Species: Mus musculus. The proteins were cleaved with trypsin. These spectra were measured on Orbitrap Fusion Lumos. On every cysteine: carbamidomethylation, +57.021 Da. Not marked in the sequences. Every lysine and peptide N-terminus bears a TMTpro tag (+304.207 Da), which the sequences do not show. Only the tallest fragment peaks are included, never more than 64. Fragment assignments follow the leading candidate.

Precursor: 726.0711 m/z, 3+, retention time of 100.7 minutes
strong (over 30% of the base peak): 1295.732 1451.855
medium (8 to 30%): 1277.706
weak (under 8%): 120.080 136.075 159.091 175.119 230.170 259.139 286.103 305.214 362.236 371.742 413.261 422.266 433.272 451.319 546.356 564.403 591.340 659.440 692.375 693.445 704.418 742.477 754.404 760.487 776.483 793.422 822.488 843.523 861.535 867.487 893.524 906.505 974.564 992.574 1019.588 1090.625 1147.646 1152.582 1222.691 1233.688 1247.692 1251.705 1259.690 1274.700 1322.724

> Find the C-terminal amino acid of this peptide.
The residue is lysine (K).

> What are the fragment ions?
| m/z | ion |
|---|---|
| 451.319 | y1 |
| 564.403 | y2 |
| 693.445 | y3 |
| 822.488 | y4 |
| 893.524 | y5 |
| 1222.691 | y8 |
| 591.340 | b3 |
| 754.404 | b4 |
| 867.487 | b5 |
| 1152.582 | b8-H2O |
| 136.075 | imm. Y |
| 305.214 | whole tag |

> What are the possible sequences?
1) ASQYLSESIAEEIK (high)
Likely interfering peptide: GAILTTMLATR (2+, m/z 726.43): y1 175.119, b2 433.272, b3 546.356, b4 659.440, y6 692.375, b5 760.487, y7 793.422, b6 861.535, y8 906.505, b7 992.574, y9 1019.588, y10 1090.625